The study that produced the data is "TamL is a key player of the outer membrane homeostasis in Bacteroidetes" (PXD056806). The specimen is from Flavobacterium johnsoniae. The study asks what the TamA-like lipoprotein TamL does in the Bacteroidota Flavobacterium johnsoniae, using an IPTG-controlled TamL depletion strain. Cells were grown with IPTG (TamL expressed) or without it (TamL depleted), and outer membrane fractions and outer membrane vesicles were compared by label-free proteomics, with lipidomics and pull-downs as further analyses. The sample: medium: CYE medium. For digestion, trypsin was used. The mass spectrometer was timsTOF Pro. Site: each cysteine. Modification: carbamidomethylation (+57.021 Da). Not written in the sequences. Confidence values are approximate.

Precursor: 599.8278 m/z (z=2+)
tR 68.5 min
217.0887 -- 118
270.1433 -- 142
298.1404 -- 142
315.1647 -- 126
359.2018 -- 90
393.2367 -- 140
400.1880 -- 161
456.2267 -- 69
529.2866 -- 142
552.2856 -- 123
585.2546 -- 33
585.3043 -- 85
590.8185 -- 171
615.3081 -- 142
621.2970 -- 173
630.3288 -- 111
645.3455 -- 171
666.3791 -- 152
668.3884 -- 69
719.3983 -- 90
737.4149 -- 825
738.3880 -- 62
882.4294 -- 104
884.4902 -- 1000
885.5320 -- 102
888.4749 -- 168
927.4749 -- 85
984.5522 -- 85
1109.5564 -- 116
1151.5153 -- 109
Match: TNVFASVSFVK
Posterior probability: 0.90
Modifications: none | Calculated monoisotopic mass: 1197.6394 Da | Mass error: +1.4 ppm | Bonds covered: 3 of 10 | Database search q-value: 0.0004 | Observed mass: 1197.641 Da
Peak labels:
884.4902 → y8
737.4149 → y7
590.8185 → precursor-H2O²⁺
666.3791 → y6
298.1404 → b3-NH3
315.1647 → b3
719.3983 → y7-H2O